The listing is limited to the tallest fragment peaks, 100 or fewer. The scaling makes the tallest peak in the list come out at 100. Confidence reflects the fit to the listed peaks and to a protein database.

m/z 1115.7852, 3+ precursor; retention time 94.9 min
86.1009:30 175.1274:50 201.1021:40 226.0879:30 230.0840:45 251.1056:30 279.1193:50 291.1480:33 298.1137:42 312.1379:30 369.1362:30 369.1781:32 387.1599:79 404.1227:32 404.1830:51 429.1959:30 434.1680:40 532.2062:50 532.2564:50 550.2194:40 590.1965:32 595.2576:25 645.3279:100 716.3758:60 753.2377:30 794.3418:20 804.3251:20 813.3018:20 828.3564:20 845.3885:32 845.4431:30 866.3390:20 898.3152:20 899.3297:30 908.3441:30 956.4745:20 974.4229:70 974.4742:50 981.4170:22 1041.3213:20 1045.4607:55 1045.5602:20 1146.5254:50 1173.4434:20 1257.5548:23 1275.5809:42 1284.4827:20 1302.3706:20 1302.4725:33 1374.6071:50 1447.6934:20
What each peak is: 404.1830: y3, 532.2564: y4, 645.3279: y5, 716.3758: y6, 1146.5254: y10, 1275.5809: y11, 550.2194: b5, 899.3297: b8, 1302.4725: b11, 387.1599: y3-NH3, 1257.5548: y11-H2O, 369.1362: b4-H2O, 532.2062: b5-H2O, 404.1227: C[Carbamidomethyl]NE internal
Peptide call: EADAYYDAC[Carbamidomethyl]NELYDMFVETAEEAIQNDR
Posterior probability: 90%
Alternatives: none
Formula: C142H205N35O55S2 | Calculated monoisotopic mass: 3344.3762 Da | Mass error: -12.7 ppm | Share of listed intensity explained: 36% | Bonds covered: 9 of 27 | Precursor neutral mass: 3344.334 Da

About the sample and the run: Sample details: organism: Helicobacter pylori. Enzymatic digestion was performed using trypsin.